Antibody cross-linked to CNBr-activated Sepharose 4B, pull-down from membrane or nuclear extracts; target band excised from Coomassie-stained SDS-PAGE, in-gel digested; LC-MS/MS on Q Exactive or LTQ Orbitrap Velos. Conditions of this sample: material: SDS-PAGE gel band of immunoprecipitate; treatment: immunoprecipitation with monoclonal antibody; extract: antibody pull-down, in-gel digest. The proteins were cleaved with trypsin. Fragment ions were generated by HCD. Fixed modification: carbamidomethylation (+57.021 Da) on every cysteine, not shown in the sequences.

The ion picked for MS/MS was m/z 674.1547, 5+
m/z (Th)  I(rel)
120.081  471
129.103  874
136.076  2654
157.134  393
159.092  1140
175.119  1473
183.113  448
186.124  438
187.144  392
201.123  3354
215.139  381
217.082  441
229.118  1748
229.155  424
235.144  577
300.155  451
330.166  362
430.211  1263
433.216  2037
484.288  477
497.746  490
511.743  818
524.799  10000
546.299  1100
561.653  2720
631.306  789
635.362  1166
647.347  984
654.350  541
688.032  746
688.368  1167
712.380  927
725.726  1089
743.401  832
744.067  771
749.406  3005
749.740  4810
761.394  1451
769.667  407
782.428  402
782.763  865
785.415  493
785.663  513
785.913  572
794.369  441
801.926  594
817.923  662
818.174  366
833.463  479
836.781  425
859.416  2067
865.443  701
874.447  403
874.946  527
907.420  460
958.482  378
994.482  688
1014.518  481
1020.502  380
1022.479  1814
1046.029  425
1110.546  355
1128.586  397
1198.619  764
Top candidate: VEVRPMM[Oxidation]YVALTYDHRLIDGREAVTFLR, 0.80; alternatively VEVRPM[Oxidation]MYVALTYDHRLIDGREAVTFLR, 0.10
The peaks do not settle the modification site.
Precursor neutral mass: 3365.737 Da
Assignments for the leading candidate: y1 +R (175.119); y9 2+ (524.799); y14 3+ (561.653); y16 3+ +YD (654.350); y17 3+ +T (688.032); y18 3+ +L (725.726); y19 3+ +A (749.406); y20 3+ +V (782.428); y21 3+ +Y (836.781); b2 +VE (229.118); b4 +VR (484.288); b6 +PM (712.380); b7 +M[Oxidation] (859.416); b7 2+ (430.211); b8 +Y (1022.479); b8 2+ (511.743); b17 2+ (1046.029); y14-NH3 2+ (833.463); b8-CH4SO (958.482); b10-CH4SO (1128.586); a2 (201.123); a8 (994.482); int. LT-CO (187.144); int. LT (215.139); int. EAV (300.155); imm F (120.081); imm Y (136.076); y17 3+ isotope (688.368); y19 3+ isotope (749.740); y20 3+ isotope (782.763)